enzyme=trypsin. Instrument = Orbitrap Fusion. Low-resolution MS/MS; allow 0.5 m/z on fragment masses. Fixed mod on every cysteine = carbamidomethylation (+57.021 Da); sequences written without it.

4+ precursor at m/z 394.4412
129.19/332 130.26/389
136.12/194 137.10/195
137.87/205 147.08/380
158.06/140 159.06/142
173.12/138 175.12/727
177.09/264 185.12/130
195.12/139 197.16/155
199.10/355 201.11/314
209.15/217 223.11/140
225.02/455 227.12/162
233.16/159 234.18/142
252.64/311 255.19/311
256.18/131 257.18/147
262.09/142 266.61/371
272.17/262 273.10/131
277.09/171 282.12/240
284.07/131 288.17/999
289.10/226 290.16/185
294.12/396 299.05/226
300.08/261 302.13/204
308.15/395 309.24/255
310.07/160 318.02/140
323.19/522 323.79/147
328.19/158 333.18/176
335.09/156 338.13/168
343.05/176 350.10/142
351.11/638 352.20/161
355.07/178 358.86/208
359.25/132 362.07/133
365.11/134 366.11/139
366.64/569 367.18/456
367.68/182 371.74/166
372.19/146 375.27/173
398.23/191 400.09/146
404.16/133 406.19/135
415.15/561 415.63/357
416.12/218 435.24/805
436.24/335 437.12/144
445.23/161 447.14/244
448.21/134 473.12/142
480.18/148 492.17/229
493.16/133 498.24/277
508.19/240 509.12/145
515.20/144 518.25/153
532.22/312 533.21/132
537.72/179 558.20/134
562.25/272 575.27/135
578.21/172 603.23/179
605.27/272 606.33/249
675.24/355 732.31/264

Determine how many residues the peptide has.
14 residues long.

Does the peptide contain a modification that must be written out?
Yes, list oxidation on M9.

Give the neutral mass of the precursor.
Result 1573.736 Da; calc: (m/z − 1.00728) × 4.

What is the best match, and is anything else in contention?
SHGIHAEPM[+15.9949]TFGFK, probability 0.99

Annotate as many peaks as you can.
y1	147.08
b2	225.02
b5^2	266.61
b3	282.12
y2	294.12
y3-18	333.18
y3	351.11
y3 13C	352.20
b7^2	366.64
b8^2	415.15
y4	498.24
b5	532.22
b5 13C	533.21
b6	603.23
b7	732.31

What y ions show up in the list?
y1, y2, y3 and y4.